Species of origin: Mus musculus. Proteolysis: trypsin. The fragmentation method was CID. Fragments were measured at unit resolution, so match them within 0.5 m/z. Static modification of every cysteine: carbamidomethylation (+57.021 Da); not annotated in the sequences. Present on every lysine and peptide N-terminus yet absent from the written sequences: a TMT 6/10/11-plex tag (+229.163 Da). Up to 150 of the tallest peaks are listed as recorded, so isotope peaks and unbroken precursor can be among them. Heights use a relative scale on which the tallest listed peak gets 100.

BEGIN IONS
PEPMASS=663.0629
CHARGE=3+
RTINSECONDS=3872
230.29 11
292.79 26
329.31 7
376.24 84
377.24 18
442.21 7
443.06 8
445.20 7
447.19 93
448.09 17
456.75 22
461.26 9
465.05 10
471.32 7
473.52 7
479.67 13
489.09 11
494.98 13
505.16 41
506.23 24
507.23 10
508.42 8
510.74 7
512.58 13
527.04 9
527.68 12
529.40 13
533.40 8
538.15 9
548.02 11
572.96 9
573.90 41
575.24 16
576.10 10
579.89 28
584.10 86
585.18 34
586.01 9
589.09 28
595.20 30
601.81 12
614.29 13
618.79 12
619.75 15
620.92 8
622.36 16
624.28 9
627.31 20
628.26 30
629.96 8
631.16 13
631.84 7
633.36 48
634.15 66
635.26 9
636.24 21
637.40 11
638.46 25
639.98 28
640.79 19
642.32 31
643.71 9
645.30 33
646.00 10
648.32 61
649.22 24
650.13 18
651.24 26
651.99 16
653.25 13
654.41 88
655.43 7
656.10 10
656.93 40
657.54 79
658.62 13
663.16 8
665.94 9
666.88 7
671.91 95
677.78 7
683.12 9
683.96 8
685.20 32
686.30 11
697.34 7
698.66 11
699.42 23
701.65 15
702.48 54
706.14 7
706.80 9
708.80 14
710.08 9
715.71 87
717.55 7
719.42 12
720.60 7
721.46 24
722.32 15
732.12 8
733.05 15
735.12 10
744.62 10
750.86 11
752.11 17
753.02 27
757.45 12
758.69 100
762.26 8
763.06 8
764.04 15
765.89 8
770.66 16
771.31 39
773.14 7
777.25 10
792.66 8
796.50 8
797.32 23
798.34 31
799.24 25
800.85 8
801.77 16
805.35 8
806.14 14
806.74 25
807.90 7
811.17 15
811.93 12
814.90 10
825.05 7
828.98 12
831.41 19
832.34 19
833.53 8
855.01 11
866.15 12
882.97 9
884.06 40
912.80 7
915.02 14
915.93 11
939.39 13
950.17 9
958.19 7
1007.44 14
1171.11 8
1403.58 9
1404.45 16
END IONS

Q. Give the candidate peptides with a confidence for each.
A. TQLIFGSVTNIHAK
Probability: 0.99
Competing matches: -

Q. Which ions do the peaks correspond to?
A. 376.24 [y1] | 447.19 [y2] | 584.10 [y3] | 697.34 [y4] | 811.17 [y5] | 828.98 [y13^2] | 685.20 [b4] | 538.15 [b8^2] | 646.00 [b10^2] | 1403.58 [b11] | 702.48 [b11^2] | 771.31 [b12^2] | 442.21 [b2-17] | 656.93 [prec-18^3] | 377.24 [y1 13C] | 448.09 [y2 13C] | 585.18 [y3 13C] | 686.30 [b4 13C]

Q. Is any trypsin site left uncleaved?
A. No missed cleavages.

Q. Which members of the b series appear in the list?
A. b4, b8, b10, b11 and b12.

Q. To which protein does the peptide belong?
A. Anaphase-promoting complex subunit 1 (Anapc1, P53995), residues 464 to 477.